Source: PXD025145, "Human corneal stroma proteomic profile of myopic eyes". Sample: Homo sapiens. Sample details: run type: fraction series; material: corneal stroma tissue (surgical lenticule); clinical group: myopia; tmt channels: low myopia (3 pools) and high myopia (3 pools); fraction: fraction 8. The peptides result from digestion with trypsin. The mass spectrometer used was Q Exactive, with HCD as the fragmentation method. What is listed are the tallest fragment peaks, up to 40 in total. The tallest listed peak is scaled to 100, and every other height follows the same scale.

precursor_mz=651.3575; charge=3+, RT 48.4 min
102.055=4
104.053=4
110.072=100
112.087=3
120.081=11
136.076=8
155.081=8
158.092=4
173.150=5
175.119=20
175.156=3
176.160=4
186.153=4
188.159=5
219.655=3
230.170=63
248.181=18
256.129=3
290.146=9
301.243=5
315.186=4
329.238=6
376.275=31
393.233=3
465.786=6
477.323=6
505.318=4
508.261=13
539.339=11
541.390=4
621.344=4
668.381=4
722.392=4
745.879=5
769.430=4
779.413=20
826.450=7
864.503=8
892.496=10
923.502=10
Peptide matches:
- (+229.16)-YDITGLHPGTEYK(+229.16), 0.99
Mods: a TMT 6/10/11-plex tag on the N-terminus and a TMT 6/10/11-plex tag on K13 | Chemical formula: C84[13C]8H140N18[15N]2O26 | Monoisotopic mass: 1951.0457 Da | Error: +2.6 ppm | Matched intensity: 71% | Bond coverage: 12 of 12 | Protein match: Tenascin-N (TNN, Q9UQP3) | Species: Homo sapiens | Stretches of unproven order: none
Marked peaks:
102.055=4 = immonium E
104.053=4 = ?
110.072=100 = immonium H
112.087=3 = ?
120.081=11 = ?
136.076=8 = immonium Y
155.081=8 = int. PG
158.092=4 = ?
173.150=5 = ?
175.119=20 = ?
175.156=3 = ?
176.160=4 = ?
186.153=4 = ?
188.159=5 = ?
219.655=3 = ?
230.170=63 = intact tag
248.181=18 = ?
256.129=3 = int. PGT
290.146=9 = ?
301.243=5 = ?
315.186=4 = ?
329.238=6 = ?
376.275=31 = y1
393.233=3 = b1
465.786=6 = ?
477.323=6 = ?
505.318=4 = ?
508.261=13 = b2
539.339=11 = y2
541.390=4 = ?
621.344=4 = b3
668.381=4 = y3
722.392=4 = b4
745.879=5 = ?
769.430=4 = y4
779.413=20 = b5
826.450=7 = y5
864.503=8 = a6
892.496=10 = b6
923.502=10 = y6